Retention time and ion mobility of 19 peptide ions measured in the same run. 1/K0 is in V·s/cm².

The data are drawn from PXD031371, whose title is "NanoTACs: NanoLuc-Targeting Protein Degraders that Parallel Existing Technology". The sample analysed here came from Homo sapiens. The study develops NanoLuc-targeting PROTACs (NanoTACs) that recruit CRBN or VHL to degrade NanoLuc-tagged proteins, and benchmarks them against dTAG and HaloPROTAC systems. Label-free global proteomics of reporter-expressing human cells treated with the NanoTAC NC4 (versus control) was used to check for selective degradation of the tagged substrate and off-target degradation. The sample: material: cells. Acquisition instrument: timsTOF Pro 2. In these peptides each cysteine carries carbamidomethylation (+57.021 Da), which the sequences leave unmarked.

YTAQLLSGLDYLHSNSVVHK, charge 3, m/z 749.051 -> 1/K0 0.985, RT 86.7 min
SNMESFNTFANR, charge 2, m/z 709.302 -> 1/K0 0.957, RT 63.3 min
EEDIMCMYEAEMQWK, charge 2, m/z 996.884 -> 1/K0 1.145, RT 102.3 min
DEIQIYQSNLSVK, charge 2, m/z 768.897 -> 1/K0 1.008, RT 76.3 min
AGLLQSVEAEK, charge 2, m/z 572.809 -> 1/K0 0.871, RT 62.2 min
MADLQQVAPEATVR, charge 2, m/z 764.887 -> 1/K0 0.992, RT 67.4 min
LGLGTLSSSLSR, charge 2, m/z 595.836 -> 1/K0 0.917, RT 77.3 min
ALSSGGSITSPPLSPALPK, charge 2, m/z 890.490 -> 1/K0 1.074, RT 80.6 min
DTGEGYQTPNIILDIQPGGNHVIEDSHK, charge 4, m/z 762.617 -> 1/K0 0.941, RT 88.9 min
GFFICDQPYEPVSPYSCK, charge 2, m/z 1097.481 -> 1/K0 1.181, RT 92.9 min
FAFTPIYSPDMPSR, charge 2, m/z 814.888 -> 1/K0 1.027, RT 92.8 min
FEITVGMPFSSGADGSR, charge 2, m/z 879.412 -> 1/K0 1.063, RT 95.5 min
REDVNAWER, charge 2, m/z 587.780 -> 1/K0 0.877, RT 38.2 min
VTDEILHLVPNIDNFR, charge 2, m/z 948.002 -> 1/K0 1.144, RT 100.0 min
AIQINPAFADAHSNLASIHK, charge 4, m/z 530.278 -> 1/K0 0.818, RT 71.9 min
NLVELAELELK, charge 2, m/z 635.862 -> 1/K0 0.942, RT 99.4 min
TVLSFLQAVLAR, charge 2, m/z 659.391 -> 1/K0 0.954, RT 113.7 min
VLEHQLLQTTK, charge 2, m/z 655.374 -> 1/K0 0.976, RT 45.3 min
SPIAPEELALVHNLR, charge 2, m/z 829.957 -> 1/K0 1.127, RT 85.0 min